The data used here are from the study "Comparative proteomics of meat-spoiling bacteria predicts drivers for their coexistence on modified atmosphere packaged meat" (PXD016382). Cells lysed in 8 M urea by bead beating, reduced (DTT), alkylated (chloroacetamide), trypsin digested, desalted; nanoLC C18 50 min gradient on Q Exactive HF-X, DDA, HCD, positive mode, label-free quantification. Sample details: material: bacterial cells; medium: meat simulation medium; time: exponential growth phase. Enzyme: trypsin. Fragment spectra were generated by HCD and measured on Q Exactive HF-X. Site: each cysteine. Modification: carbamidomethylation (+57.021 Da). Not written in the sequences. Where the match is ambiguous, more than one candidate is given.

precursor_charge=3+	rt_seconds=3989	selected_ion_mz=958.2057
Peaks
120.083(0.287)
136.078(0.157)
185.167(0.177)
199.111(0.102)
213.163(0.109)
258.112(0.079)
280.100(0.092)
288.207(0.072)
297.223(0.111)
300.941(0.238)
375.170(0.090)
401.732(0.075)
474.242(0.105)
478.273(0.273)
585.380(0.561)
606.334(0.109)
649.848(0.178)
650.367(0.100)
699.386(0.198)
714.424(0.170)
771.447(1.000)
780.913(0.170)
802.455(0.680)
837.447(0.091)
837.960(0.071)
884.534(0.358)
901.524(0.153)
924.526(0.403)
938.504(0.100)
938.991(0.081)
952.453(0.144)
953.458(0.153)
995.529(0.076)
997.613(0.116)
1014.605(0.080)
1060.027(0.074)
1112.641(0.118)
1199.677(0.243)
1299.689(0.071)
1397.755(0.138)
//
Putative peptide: LSEPDRLLPGGYVYLSDLLGEPSILR
Estimated probability: 90%
Formula: C131H210N32O40 | Error: +19.8 ppm | Explained intensity: 56% | Bonds covered: 12 of 25 | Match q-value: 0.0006 | Taxon: Carnobacterium maltaromaticum | Stretches of unproven order: L1-L8, P9-Y12, P22-I24, L25-R26
What each peak is: 771.447 (y7), 585.380 (y5), 924.526 (b8), 884.534 (y8), 1199.677 (y11), 699.386 (b13++), 649.848 (b12++), 780.913 (b14++), 714.424 (y6), 136.078 (imm. Y), 1397.755 (b13), 1112.641 (y10), 997.613 (y9), 474.242 (int. PGGYV), 938.504 (b17++), 837.447 (b15++), 375.170 (int. PGGY), 288.207 (y2)